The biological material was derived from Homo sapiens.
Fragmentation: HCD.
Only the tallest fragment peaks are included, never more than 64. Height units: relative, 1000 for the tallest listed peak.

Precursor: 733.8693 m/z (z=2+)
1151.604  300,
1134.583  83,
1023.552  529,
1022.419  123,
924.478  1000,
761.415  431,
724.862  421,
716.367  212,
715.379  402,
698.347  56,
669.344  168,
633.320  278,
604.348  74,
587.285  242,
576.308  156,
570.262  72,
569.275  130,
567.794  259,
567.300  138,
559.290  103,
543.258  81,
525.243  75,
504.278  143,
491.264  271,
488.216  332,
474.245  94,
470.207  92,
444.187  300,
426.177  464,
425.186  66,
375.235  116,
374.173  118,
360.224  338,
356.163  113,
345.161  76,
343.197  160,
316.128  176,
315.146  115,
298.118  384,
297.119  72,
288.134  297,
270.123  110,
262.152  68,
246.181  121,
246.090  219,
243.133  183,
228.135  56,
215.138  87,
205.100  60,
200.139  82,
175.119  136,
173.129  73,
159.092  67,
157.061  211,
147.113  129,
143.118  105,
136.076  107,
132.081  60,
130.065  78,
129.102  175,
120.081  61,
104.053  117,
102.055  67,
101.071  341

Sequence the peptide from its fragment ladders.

Precursor m/z 733.8693 at 2+ works out to 1465.724 Da neutral mass.

In the y series, reading runs from the C-terminus and begins at water plus a proton (19.018):
y1 175.119: +156.101 = R
y2 262.152: +87.033 = S
y3 375.235: +113.083 = L/I
y4 504.278: +129.043 = E
y5 633.320: +129.042 = E
y6 761.415: +128.095 = K
y7 924.478: +163.063 = Y
y8 1023.552: +99.074 = V
y9 1151.604: +128.052 = Q
Gap between the last y ion and the whole peptide (MH+): 315.13 = a gap (could be E + W, in either order)

Stepping through the b ions from the N-terminus, beginning from a proton (1.007):
b2 316.128: +315.121 = a gap (could be E + W, in either order)
b3 444.187: +128.059 = Q
b4 543.258: +99.071 = V

That gives [315.121 Da]QVYKEELSR; these steps do not settle the rest. L = Leu or Ile.

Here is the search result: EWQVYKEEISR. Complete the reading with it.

Gap 315.121 -> EW (315.122)
Whole peptide: calculated 1465.720 Da, measured 1465.724.

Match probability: 99%
Ion assignments:
  101.071 imm(Q)
  102.055 a1+
  136.076 imm(Y)
  159.092 imm(W)
  175.119 y1+
  200.139 internal QV-CO
  215.138 internal EI-CO
  228.135 internal QV
  243.133 internal EI
  262.152 y2+
  288.134 a2+
  298.118 b2-H2O+
  315.146 internal WQ
  316.128 b2+
  375.235 y3+
  426.177 b3-H2O+
  444.187 b3+
  504.278 y4+
  525.243 b4-H2O+
  543.258 b4+
  567.300 y9-H2O++
  567.794 y9-NH3++
  576.308 y9++
  633.320 y5+
  669.344 y10++
  724.862 parent-H2O++
  761.415 y6+
  924.478 y7+
  1023.552 y8+
  1134.583 y9-NH3+
  1151.604 y9+